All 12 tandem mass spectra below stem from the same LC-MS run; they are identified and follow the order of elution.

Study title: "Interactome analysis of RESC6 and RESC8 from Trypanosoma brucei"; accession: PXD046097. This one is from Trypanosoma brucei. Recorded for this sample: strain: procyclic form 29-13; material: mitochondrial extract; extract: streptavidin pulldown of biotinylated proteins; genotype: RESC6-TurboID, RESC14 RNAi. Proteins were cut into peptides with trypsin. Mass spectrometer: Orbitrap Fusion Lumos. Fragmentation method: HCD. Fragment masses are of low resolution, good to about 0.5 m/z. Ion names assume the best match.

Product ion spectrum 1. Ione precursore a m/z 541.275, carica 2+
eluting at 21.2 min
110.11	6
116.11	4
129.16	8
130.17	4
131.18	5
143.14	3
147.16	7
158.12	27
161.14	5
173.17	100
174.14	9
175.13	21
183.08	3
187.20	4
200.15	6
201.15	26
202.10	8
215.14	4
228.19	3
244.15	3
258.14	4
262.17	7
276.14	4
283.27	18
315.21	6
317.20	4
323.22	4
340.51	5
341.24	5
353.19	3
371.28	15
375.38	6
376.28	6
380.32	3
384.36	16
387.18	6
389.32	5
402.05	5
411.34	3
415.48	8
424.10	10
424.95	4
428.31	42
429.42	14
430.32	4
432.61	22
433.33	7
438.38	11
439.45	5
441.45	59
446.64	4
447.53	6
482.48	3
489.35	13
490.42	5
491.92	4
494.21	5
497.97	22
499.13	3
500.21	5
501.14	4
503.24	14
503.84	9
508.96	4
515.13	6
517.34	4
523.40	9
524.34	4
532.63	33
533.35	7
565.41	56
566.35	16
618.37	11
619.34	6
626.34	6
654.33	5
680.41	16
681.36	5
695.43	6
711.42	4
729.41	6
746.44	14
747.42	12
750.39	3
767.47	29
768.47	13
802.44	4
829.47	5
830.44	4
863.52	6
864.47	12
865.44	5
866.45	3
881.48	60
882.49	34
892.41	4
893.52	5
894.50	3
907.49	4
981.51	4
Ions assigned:
| m/z | ion |
|---|---|
| 175.13 | y1 +R |
| 371.28 | y3 +PV |
| 428.31 | y4 +G |
| 565.41 | y5 +H |
| 283.27 | y5^2 |
| 680.41 | y6 +D |
| 767.47 | y7 +S |
| 881.48 | y8 +N |
| 441.45 | y8^2 |
| 497.97 | y9^2 +L |
| 201.15 | b2 +SL |
| 315.21 | b3 +N |
| 517.34 | b5 +SD |
| 654.33 | b6 +H |
| 711.42 | b7 +G |
| 907.49 | b9 +PV |
| 158.12 | y1-NH3 |
| 750.39 | y7-NH3 |
| 863.52 | y8-H2O |
| 864.47 | y8-NH3 |
| 183.08 | b2-H2O |
| 500.21 | b5-NH3 |
| 173.17 | a2 |
| 384.36 | y7^2 or b4-H2O |
| 532.63 | parent-H2O^2 |
| 110.11 | imm. H |
| 429.42 | y4 M+1 |
| 566.35 | y5 M+1 |
| 681.36 | y6 M+1 |
| 768.47 | y7 M+1 |
| 865.44 | y8-NH3 M+1 |
| 882.49 | y8 M+1 |
Interpretation: SLNSDHGPVR
Conf.: 99%
PTMs: none; Elemental formula: C44H72N16O16; Calculated monoisotopic mass: 1080.5312 Da; Precursor neutral mass: 1080.535 Da

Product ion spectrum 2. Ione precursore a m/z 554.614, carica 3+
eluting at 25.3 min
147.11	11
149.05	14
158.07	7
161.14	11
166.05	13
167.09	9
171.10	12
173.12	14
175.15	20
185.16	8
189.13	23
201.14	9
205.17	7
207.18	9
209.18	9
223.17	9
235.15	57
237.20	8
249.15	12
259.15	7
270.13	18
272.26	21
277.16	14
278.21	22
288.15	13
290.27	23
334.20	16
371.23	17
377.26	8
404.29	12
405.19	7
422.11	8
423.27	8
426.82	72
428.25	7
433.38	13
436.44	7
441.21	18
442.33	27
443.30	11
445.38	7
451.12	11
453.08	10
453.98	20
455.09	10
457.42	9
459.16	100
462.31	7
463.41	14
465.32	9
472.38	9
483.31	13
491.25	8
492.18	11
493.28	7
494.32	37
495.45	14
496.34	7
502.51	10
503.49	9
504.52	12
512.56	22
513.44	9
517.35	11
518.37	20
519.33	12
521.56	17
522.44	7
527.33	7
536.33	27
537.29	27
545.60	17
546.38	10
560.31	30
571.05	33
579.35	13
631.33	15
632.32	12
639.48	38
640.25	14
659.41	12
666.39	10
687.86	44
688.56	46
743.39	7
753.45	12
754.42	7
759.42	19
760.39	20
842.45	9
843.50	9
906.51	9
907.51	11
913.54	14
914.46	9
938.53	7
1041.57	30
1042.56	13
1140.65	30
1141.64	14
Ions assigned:
| m/z | ion |
|---|---|
| 175.15 | y1 +R |
| 272.26 | y2 +P |
| 371.23 | y3 +V |
| 442.33 | y4 +A |
| 579.35 | y5 +H |
| 290.27 | y5^2 |
| 666.39 | y6 +S |
| 753.45 | y7 +S |
| 377.26 | y7^2 |
| 913.54 | y8 +C[+57.0215] |
| 457.42 | y8^2 |
| 1041.57 | y9 +Q |
| 521.56 | y9^2 |
| 1140.65 | y10 +V |
| 571.05 | y10^2 |
| 639.48 | y11^2 +H |
| 426.82 | y11^3 |
| 687.86 | y12^2 +P |
| 459.16 | y12^3 |
| 189.13 | b2 +TS |
| 288.15 | b3 +V |
| 158.07 | y1-NH3 |
| 171.10 | b2-H2O |
| 161.14 | a2 |
| 494.32 | a5 |
| 443.30 | y4 M+1 |
| 754.42 | y7 M+1 |
| 914.46 | y8 M+1 |
| 1042.56 | y9 M+1 |
| 1141.64 | y10 M+1 |
Interpretation: TSVPHVQC[+57.0215]SSHAVPR
Conf.: 99%
PTMs: carbamidomethylation on C8; Elemental formula: C69H112N24O22S; Calculated monoisotopic mass: 1660.8104 Da; Precursor neutral mass: 1660.820 Da

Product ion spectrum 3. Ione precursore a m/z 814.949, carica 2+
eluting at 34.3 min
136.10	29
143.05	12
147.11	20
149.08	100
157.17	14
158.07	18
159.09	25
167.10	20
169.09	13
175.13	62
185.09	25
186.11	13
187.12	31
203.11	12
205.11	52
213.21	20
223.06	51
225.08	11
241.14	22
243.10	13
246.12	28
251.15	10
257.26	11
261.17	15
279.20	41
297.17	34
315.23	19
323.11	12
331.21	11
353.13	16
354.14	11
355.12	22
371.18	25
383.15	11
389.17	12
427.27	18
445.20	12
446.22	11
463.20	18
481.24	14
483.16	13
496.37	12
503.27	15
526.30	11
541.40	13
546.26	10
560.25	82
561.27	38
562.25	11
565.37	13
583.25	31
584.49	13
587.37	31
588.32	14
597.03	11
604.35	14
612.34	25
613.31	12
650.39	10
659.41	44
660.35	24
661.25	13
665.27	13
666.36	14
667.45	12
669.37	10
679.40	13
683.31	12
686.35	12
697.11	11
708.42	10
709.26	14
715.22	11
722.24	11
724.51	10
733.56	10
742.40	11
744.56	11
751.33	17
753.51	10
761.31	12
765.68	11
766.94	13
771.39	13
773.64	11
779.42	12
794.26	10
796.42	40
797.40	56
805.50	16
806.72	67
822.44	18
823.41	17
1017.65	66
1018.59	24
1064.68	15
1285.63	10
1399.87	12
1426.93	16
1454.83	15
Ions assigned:
| m/z | ion |
|---|---|
| 175.13 | y1 +R |
| 565.37 | y4 +QYV |
| 679.40 | y5 +N |
| 1017.65 | y8 +PLQ |
| 587.37 | y9^2 +R |
| 765.68 | y12^2 +LNE |
| 213.21 | b2 +VL |
| 612.34 | b5 +NER |
| 822.44 | b7 +PL |
| 1064.68 | b9 +QN |
| 1454.83 | b12 +QYV |
| 157.17 | y1-H2O |
| 158.07 | y1-NH3 |
| 1285.63 | y10-NH3 |
| 805.50 | b7-NH3 |
| 185.09 | a2 |
| 709.26 | b6 or y11^2 |
| 136.10 | imm. Y |
| 613.31 | b5 M+1 |
| 1018.59 | y8 M+1 |
Interpretation: VLNERPLQNQYVR
Conf.: 99%
PTMs: none; Elemental formula: C71H117N23O21; Calculated monoisotopic mass: 1627.8794 Da; Precursor neutral mass: 1627.883 Da

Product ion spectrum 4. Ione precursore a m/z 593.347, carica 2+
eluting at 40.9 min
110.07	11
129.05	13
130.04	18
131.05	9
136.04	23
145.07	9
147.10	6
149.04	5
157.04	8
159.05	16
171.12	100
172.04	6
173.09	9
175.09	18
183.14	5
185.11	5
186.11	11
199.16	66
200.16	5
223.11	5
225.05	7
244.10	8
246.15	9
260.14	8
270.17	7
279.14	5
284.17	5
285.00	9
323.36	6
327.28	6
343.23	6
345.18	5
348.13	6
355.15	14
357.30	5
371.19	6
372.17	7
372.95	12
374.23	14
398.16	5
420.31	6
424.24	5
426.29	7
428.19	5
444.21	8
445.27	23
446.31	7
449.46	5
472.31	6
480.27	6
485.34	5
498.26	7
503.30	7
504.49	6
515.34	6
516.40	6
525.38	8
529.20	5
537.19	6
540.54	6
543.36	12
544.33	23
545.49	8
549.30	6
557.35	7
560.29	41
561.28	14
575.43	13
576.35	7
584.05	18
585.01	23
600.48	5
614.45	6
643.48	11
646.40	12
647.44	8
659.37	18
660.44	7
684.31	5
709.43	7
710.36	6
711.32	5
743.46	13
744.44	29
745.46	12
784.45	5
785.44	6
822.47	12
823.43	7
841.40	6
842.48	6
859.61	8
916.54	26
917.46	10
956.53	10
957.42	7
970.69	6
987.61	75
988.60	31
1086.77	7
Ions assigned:
| m/z | ion |
|---|---|
| 147.10 | y1 +K |
| 260.14 | y2 +L |
| 374.23 | y3 +N |
| 445.27 | y4 +A |
| 544.33 | y5 +V |
| 643.48 | y6 +V |
| 744.44 | y7 +T |
| 372.95 | y7^2 |
| 859.61 | y8 +D |
| 916.54 | y9 +G |
| 987.61 | y10 +A |
| 199.16 | b2 +VV |
| 270.17 | b3 +A |
| 327.28 | b4 +G |
| 543.36 | b6 +DT |
| 129.05 | y1-H2O |
| 130.04 | y1-NH3 |
| 357.30 | y3-NH3 |
| 841.40 | y8-H2O |
| 842.48 | y8-NH3 |
| 424.24 | b5-H2O |
| 171.12 | a2 |
| 784.45 | a9 |
| 446.31 | y4 M+1 |
| 545.49 | y5 M+1 |
| 745.46 | y7 M+1 |
| 917.46 | y9 M+1 |
| 988.60 | y10 M+1 |
Interpretation: VVAGDTVVANLK
Conf.: 99%
PTMs: none; Elemental formula: C52H92N14O17; Calculated monoisotopic mass: 1184.6765 Da; Precursor neutral mass: 1184.679 Da

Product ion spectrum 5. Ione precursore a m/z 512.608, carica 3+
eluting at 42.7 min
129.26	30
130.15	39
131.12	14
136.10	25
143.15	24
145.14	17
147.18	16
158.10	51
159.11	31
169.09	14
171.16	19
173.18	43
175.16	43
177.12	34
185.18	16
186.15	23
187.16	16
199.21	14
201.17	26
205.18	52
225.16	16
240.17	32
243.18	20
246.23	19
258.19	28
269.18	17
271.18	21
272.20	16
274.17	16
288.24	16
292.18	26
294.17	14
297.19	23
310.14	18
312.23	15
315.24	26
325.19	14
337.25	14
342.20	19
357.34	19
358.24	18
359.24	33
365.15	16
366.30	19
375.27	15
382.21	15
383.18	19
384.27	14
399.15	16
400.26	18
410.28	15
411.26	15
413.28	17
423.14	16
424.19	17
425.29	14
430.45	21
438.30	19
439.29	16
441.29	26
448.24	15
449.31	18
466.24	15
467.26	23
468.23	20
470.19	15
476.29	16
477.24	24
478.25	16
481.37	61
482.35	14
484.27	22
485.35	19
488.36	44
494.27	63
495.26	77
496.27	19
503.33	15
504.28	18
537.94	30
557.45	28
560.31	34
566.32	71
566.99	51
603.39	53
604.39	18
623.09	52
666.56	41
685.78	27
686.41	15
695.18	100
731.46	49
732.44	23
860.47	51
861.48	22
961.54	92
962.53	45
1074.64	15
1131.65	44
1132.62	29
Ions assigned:
| m/z | ion |
|---|---|
| 175.16 | y1 +R |
| 288.24 | y2 +L |
| 359.24 | y3 +A |
| 488.36 | y4 +E |
| 603.39 | y5 +D |
| 731.46 | y6 +K |
| 366.30 | y6^2 |
| 860.47 | y7 +E |
| 961.54 | y8 +T |
| 481.37 | y8^2 |
| 1074.64 | y9 +L |
| 537.94 | y9^2 |
| 1131.65 | y10 +G |
| 566.32 | y10^2 |
| 623.09 | y11^2 +L |
| 666.56 | y12^2 +S |
| 695.18 | y13^2 +G |
| 205.18 | b2 +FG |
| 292.18 | b3 +S |
| 467.26 | b9^2 |
| 271.18 | y2-NH3 |
| 274.17 | b3-H2O |
| 177.12 | a2 |
| 557.45 | y10-H2O^2 or b6-H2O |
| 604.39 | y5 M+1 |
| 732.44 | y6 M+1 |
| 861.48 | y7 M+1 |
| 962.53 | y8 M+1 |
| 1132.62 | y10 M+1 |
Interpretation: FGSLGLTEKDEALR
Conf.: 99%
PTMs: none; Elemental formula: C67H110N18O23; Calculated monoisotopic mass: 1534.7991 Da; Precursor neutral mass: 1534.802 Da

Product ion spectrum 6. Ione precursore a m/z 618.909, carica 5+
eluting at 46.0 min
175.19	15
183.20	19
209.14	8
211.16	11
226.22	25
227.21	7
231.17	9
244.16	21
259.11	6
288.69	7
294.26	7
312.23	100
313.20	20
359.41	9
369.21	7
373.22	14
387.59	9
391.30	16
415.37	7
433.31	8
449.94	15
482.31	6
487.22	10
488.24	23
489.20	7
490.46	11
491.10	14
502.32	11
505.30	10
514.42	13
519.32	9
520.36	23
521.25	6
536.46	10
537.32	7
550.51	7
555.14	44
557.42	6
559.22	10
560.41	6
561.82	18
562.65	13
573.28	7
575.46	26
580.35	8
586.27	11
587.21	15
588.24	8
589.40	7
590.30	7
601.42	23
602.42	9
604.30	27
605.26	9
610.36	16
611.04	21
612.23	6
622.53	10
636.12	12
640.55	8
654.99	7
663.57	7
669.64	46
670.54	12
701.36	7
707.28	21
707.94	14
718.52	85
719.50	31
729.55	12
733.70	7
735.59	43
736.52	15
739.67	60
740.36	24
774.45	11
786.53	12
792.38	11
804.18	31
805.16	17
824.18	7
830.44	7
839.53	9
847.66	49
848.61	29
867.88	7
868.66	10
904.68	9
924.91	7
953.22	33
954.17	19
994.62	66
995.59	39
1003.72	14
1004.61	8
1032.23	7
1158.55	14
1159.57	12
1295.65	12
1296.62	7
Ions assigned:
| m/z | ion |
|---|---|
| 175.19 | y1 +R |
| 312.23 | y2 +H |
| 449.94 | y7^2 |
| 514.42 | y8^2 +E |
| 735.59 | y12^2 |
| 804.18 | y13^2 +H |
| 536.46 | y13^3 |
| 867.88 | y14^2 +K |
| 640.55 | y16^3 +AL |
| 1003.72 | y17^2 +S |
| 669.64 | y17^3 |
| 707.28 | y18^3 +L |
| 739.67 | y19^3 +P |
| 792.38 | y21^3 +GT |
| 505.30 | b4 |
| 604.30 | b5 +V |
| 774.45 | b7 +LG |
| 294.26 | y2-H2O |
| 994.62 | y17-H2O^2 |
| 259.11 | b2-NH3 |
| 488.24 | b4-NH3 |
| 586.27 | b5-H2O |
| 622.53 | y10^2 or b12^2 |
| 489.20 | b4-NH3 M+1 |
| 605.26 | b5 M+1 |
Interpretation: QM[+15.9949]NDVLGTPLSALKHPETDEARFPDHR
Conf.: 99%
PTMs: oxidation on M2; Elemental formula: C132H208N40O44S; Calculated monoisotopic mass: 3089.4989 Da; Precursor neutral mass: 3089.509 Da

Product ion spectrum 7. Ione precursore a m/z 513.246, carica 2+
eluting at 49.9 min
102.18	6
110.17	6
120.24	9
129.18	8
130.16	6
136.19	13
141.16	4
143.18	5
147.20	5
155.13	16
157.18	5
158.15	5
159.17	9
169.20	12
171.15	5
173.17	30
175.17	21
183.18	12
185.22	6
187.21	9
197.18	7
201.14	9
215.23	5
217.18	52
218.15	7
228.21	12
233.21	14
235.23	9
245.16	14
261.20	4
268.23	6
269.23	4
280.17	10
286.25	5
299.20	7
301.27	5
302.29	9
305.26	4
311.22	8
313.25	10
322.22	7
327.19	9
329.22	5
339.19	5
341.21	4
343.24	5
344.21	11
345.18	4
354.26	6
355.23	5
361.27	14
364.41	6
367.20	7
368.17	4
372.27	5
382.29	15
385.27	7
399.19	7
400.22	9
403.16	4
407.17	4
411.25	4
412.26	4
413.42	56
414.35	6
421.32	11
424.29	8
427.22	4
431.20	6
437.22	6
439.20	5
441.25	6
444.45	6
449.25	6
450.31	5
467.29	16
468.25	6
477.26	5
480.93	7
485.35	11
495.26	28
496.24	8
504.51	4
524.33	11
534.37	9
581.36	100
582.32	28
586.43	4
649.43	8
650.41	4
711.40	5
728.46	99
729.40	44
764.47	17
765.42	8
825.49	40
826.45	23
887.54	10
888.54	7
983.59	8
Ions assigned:
| m/z | ion |
|---|---|
| 175.17 | y1 +R |
| 361.27 | y2 +W |
| 524.33 | y3 +Y |
| 581.36 | y4 +G |
| 728.46 | y5 +F |
| 825.49 | y6 +P |
| 413.42 | y6^2 |
| 201.14 | b2 +EA |
| 157.18 | y1-H2O |
| 343.24 | y2-H2O |
| 344.21 | y2-NH3 |
| 711.40 | y5-NH3 |
| 183.18 | b2-H2O |
| 280.17 | b3-H2O |
| 427.22 | b4-H2O |
| 102.18 | a1 |
| 173.17 | a2 |
| 120.24 | imm. F |
| 136.19 | imm. Y |
| 159.17 | imm. W |
| 582.32 | y4 M+1 |
| 729.40 | y5 M+1 |
| 826.45 | y6 M+1 |
Interpretation: EAPFGYWR
Conf.: 99%
PTMs: none; Elemental formula: C50H64N12O12; Calculated monoisotopic mass: 1024.4767 Da; Precursor neutral mass: 1024.477 Da

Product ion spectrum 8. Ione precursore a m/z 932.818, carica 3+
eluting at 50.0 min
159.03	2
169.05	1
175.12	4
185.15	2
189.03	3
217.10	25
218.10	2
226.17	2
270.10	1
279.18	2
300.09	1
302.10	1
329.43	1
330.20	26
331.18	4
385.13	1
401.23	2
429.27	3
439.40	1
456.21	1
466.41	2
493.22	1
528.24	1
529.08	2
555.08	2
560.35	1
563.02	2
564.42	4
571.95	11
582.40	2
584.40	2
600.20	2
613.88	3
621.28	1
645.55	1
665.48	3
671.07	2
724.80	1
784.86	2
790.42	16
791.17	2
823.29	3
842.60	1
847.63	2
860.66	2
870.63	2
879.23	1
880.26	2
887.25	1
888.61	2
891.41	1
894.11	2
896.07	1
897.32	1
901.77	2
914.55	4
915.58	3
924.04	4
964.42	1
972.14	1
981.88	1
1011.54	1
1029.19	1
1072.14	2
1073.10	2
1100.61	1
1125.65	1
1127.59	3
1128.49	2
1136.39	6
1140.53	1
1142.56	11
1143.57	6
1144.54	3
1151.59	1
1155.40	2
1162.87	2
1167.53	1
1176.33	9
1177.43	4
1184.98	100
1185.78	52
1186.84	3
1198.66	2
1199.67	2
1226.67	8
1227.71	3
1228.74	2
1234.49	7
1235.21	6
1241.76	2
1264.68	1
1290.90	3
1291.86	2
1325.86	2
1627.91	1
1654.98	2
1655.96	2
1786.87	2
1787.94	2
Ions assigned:
| m/z | ion |
|---|---|
| 175.12 | y1 +R |
| 564.42 | y4 +FLE |
| 665.48 | y5 +T |
| 466.41 | y7^2 +HE |
| 1142.56 | y9 +PN |
| 571.95 | y9^2 |
| 1072.14 | y18^2 |
| 1136.39 | y19^2 +Q |
| 1184.98 | y20^2 +P |
| 790.42 | y20^3 |
| 1234.49 | y21^2 +V |
| 823.29 | y21^3 |
| 1290.90 | y22^2 +I |
| 217.10 | b2 +SE |
| 330.20 | b3 +I |
| 429.27 | b4 +V |
| 1654.98 | b15 |
| 914.55 | y7-NH3 |
| 1176.33 | y20-NH3^2 |
| 189.03 | a2 |
| 1143.57 | y9 M+1 |
| 1655.96 | b15 M+1 |
Interpretation: SEIVPQSIRPPTSYVPNHETFLER
Conf.: 99%
PTMs: none; Elemental formula: C125H194N34O39; Calculated monoisotopic mass: 2795.4242 Da; Precursor neutral mass: 2795.432 Da

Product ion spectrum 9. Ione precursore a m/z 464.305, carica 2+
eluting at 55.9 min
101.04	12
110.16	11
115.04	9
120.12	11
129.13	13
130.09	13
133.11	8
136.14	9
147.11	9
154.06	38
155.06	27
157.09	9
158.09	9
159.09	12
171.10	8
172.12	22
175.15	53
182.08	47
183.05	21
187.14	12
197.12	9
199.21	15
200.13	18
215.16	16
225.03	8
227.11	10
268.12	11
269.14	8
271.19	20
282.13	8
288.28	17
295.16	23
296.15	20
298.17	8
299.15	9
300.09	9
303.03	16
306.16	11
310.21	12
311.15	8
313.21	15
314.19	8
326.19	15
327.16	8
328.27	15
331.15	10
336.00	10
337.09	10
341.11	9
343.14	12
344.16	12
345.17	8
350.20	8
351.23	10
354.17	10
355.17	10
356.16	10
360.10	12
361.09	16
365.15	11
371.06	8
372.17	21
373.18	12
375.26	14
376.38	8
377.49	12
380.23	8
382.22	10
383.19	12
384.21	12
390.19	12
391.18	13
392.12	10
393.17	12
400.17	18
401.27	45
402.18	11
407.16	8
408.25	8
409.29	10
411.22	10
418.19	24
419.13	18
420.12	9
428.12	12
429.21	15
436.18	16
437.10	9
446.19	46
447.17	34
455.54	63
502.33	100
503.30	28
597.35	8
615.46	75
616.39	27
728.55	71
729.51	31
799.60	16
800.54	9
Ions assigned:
| m/z | ion |
|---|---|
| 175.15 | y1 +R |
| 288.28 | y2 +L |
| 401.27 | y3 +L |
| 502.33 | y4 +T |
| 615.46 | y5 +L |
| 728.55 | y6 +L |
| 799.60 | y7 +A |
| 200.13 | b2 +QA |
| 313.21 | b3 +L |
| 157.09 | y1-H2O |
| 158.09 | y1-NH3 |
| 271.19 | y2-NH3 |
| 182.08 | b2-H2O |
| 295.16 | b3-H2O |
| 408.25 | b4-H2O |
| 409.29 | b4-NH3 |
| 101.04 | a1 |
| 172.12 | a2 |
| 455.54 | parent-H2O^2 |
| 402.18 | y3 M+1 |
| 503.30 | y4 M+1 |
| 616.39 | y5 M+1 |
| 729.51 | y6 M+1 |
| 800.54 | y7 M+1 |
Interpretation: QALLTLLR
Conf.: 99%
PTMs: none; Elemental formula: C42H78N12O11; Calculated monoisotopic mass: 926.5913 Da; Precursor neutral mass: 926.595 Da

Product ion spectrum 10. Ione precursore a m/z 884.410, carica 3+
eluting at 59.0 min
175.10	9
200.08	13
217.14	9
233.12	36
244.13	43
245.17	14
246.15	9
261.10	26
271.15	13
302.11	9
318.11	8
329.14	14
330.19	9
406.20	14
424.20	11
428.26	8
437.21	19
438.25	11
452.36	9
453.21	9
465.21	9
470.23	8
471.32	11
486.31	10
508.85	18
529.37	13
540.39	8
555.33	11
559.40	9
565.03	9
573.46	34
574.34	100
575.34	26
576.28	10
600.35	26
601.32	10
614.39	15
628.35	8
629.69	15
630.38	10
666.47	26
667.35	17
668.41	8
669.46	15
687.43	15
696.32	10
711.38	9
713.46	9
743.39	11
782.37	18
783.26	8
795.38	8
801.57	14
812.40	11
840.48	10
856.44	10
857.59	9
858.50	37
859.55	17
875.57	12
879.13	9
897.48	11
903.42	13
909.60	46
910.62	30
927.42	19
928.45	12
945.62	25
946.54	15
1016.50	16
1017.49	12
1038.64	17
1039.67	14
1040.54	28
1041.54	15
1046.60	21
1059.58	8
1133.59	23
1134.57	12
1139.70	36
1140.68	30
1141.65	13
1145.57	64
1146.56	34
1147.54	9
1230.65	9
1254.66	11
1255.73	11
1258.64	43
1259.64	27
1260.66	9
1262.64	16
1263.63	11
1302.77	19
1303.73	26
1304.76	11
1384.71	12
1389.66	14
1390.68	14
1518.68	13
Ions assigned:
| m/z | ion |
|---|---|
| 406.20 | y3 +C[+57.0215]VK |
| 574.34 | y5 +PA |
| 687.43 | y6 +L |
| 801.57 | y7 +N |
| 858.50 | y8 +G |
| 945.62 | y9 +S |
| 1046.60 | y10 +T |
| 1262.64 | y12 +ES |
| 614.39 | b5 |
| 743.39 | b6 +E |
| 903.42 | b7 +C[+57.0215] |
| 452.36 | b7^2 |
| 1016.50 | b8 +L |
| 508.85 | b8^2 |
| 1145.57 | b9 +E |
| 573.46 | b9^2 |
| 1258.64 | b10 +L |
| 1389.66 | b11 +M |
| 1518.68 | b12 +E |
| 897.48 | b15^2 +STS |
| 669.46 | y6-H2O |
| 1230.65 | a10 |
| 1133.59 | y11 or y20^2 |
| 575.34 | y5 M+1 |
| 859.55 | y8 M+1 |
| 946.54 | y9 M+1 |
| 1017.49 | b8 M+1 |
| 1146.56 | b9 M+1 |
| 1259.64 | b10 M+1 |
| 1263.63 | y12 M+1 |
| 1390.68 | b11 M+1 |
Interpretation: DNRVEEC[+57.0215]LELMESTSGNLPAC[+57.0215]VK
Conf.: 99%
PTMs: carbamidomethylation on C7 and carbamidomethylation on C21; Elemental formula: C107H179N31O41S3; Calculated monoisotopic mass: 2650.2037 Da; Precursor neutral mass: 2650.208 Da

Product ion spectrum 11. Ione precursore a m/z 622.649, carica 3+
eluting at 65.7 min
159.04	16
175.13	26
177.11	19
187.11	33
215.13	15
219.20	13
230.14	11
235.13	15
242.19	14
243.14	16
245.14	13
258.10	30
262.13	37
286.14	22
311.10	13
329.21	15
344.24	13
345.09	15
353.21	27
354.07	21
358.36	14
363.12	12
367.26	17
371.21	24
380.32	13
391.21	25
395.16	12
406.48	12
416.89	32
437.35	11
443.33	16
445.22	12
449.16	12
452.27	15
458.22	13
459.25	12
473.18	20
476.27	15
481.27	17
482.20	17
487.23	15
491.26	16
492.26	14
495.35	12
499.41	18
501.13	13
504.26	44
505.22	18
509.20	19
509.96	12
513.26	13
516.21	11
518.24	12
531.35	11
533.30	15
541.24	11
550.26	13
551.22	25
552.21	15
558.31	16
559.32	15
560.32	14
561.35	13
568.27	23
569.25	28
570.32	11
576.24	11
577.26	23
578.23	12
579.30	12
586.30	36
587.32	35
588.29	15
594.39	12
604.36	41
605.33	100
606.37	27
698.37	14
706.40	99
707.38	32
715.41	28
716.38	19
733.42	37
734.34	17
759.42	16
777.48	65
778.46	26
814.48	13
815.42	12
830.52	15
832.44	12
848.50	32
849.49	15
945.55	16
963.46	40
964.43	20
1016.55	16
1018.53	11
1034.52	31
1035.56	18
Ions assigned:
| m/z | ion |
|---|---|
| 175.13 | y1 +R |
| 262.13 | y2 +S |
| 391.21 | y3 +E |
| 504.26 | y4 +L |
| 605.33 | y5 +T |
| 706.40 | y6 +T |
| 777.48 | y7 +A |
| 848.50 | y8 +A |
| 963.46 | y9 +D |
| 1034.52 | y10 +A |
| 258.10 | b2 +QE |
| 371.21 | b3 +L |
| 586.30 | b5 +QS |
| 733.42 | b6 +F |
| 832.44 | b7 +V |
| 452.27 | b8^2 +A |
| 1018.53 | b9 +D |
| 245.14 | y2-NH3 |
| 487.23 | y4-NH3 |
| 759.42 | y7-H2O |
| 353.21 | b3-H2O |
| 481.27 | b4-H2O |
| 568.27 | b5-H2O |
| 569.25 | b5-NH3 |
| 230.14 | a2 |
| 558.31 | a5 or y11-H2O^2 |
| 505.22 | y4 M+1 |
| 570.32 | b5-NH3 M+1 |
| 606.37 | y5 M+1 |
| 707.38 | y6 M+1 |
| 734.34 | b6 M+1 |
| 778.46 | y7 M+1 |
| 849.49 | y8 M+1 |
| 964.43 | y9 M+1 |
| 1035.56 | y10 M+1 |
Interpretation: QELQSFVADAATTLESR
Conf.: 99%
PTMs: none; Elemental formula: C79H128N22O30; Calculated monoisotopic mass: 1864.9167 Da; Precursor neutral mass: 1864.925 Da

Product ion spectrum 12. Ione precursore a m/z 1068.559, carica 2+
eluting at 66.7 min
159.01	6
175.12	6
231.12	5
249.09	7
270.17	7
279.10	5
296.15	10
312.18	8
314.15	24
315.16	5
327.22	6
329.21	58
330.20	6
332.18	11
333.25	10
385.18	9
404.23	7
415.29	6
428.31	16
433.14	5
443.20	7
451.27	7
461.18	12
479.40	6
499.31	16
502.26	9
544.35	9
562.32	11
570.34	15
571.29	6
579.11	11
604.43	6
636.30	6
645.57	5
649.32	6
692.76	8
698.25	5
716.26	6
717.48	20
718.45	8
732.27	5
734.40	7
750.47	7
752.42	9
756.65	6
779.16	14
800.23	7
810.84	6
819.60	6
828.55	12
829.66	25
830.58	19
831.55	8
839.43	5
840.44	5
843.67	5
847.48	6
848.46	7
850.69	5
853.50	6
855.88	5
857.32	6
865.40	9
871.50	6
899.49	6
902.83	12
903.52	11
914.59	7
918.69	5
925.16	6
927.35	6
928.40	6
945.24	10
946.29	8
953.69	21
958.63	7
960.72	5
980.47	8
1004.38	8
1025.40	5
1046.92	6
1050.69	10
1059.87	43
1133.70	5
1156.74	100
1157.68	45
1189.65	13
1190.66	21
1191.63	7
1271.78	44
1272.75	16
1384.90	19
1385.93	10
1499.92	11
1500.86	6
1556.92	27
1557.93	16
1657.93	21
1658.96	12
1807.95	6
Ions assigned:
| m/z | ion |
|---|---|
| 175.12 | y1 +R |
| 329.21 | y3 +PG |
| 428.31 | y4 +V |
| 499.31 | y5 +A |
| 570.34 | y6 +A |
| 717.48 | y7 +F |
| 830.58 | y8 +L |
| 958.63 | y9 +K |
| 1156.74 | y11 +PT |
| 579.11 | y11^2 |
| 1271.78 | y12 +D |
| 1384.90 | y13 +I |
| 1499.92 | y14 +D |
| 750.47 | y14^2 |
| 1556.92 | y15 +G |
| 779.16 | y15^2 |
| 1657.93 | y16 +T |
| 829.66 | y16^2 |
| 953.69 | y18^2 +TF |
| 1004.38 | y19^2 +T |
| 231.12 | b2 +ET |
| 332.18 | b3 +T |
| 479.40 | b4 +F |
| 752.42 | b7 +TGD |
| 865.40 | b8 +I |
| 980.47 | b9 +D |
| 1807.95 | b17 |
| 312.18 | y3-NH3 |
| 314.15 | b3-H2O |
| 461.18 | b4-H2O |
| 562.32 | b5-H2O |
| 734.40 | b7-H2O |
| 847.48 | b8-H2O |
| 848.46 | b8-NH3 |
| 451.27 | a4 |
| 1059.87 | parent-H2O^2 |
| 571.29 | y6 M+1 |
| 718.45 | y7 M+1 |
| 831.55 | y8 M+1 |
| 1157.68 | y11 M+1 |
| 1272.75 | y12 M+1 |
| 1385.93 | y13 M+1 |
| 1500.86 | y14 M+1 |
| 1557.93 | y15 M+1 |
| 1658.96 | y16 M+1 |
Interpretation: ETTFTGDIDPTKLFAAVPGR
Conf.: 99%
PTMs: none; Elemental formula: C96H150N24O31; Calculated monoisotopic mass: 2135.0899 Da; Precursor neutral mass: 2135.103 Da